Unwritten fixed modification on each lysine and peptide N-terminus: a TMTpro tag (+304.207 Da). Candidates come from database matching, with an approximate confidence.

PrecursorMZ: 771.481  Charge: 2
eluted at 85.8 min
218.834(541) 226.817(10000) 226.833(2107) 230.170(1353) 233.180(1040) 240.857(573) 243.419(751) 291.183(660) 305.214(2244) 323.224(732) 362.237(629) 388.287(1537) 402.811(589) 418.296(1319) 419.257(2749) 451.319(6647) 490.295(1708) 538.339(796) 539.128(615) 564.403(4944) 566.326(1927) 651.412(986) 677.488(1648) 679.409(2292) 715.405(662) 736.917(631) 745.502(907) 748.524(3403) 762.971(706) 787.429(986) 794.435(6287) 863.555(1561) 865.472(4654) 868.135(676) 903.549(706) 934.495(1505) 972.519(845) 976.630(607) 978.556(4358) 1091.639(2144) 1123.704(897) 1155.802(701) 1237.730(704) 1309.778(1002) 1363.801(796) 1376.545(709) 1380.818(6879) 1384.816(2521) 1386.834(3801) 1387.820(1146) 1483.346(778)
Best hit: NFIDAIIK
Est. probability: 0.99
Modified residues: only the fixed ones | Intensity explained: 49% | Measured neutral mass: 1540.947 Da
Identified fragments:
- y1+, 451.319
- b4+, 794.435
- y2+, 564.403
- b5+, 865.472
- b6+, 978.556
- y4+, 748.524
- b1+, 419.257
- b3+, 679.409
- whole tag, 305.214
- b7+, 1091.639
- b2+, 566.326
- y3+, 677.488
- y5+, 863.555
- a3+, 651.412
- y7+, 1123.704
- precursor-NH3++, 762.971
- y6+, 976.630

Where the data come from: Cleavage enzyme: trypsin. Measured on Orbitrap Fusion Lumos.